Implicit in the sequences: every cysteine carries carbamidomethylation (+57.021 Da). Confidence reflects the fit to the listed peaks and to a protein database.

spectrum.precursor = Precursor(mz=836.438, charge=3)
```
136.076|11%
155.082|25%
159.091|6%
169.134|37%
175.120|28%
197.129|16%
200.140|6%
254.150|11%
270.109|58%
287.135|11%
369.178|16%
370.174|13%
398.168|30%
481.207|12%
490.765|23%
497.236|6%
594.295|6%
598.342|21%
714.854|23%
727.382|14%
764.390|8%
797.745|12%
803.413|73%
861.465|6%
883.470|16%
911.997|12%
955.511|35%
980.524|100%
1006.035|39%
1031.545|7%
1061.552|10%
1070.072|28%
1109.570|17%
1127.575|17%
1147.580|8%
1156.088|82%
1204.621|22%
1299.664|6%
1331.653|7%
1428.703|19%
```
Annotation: 136.076 Imm-Y, 155.082 internal-PG, 169.134 a2, 175.120 y1, 197.129 b2, 254.150 b3, 270.109 internal-PGD, 369.178 b4, 398.168 internal-PGDQ, 490.765 y8²⁺, 497.236 b5, 598.342 y4, 727.382 y5, 764.390 b14²⁺, 803.413 y21³⁺, 861.465 y14²⁺, 883.470 y7, 911.997 y15²⁺, 955.511 y16²⁺, 980.524 y8, 1006.035 y17²⁺, 1061.552 y18-NH3²⁺, 1070.072 y18²⁺, 1109.570 y9, 1127.575 y19²⁺, 1147.580 y20-NH3²⁺, 1156.088 y20²⁺, 1204.621 y21²⁺
Candidate: VPGDQTSTTIRELEPGVEYFIR
Reliability: very strong
Formula: C111H175N29O37
Theoretical neutral mass: 2506.2704 Da
Matched intensity: 86%
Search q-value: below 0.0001
Protein match: Tenascin (Tnc, Q80YX1)
Stretches of unproven order: T9-L13, G16-V17, Y19-I21

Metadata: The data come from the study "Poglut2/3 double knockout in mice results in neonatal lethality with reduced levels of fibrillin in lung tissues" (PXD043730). Sampled organism(s): Mus musculus. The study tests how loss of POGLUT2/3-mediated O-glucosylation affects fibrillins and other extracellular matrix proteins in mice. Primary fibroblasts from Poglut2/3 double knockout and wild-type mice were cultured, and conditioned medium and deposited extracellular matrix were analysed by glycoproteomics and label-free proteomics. The proteins had been digested by trypsin. Recorded with HCD fragmentation (instrument: Q Exactive).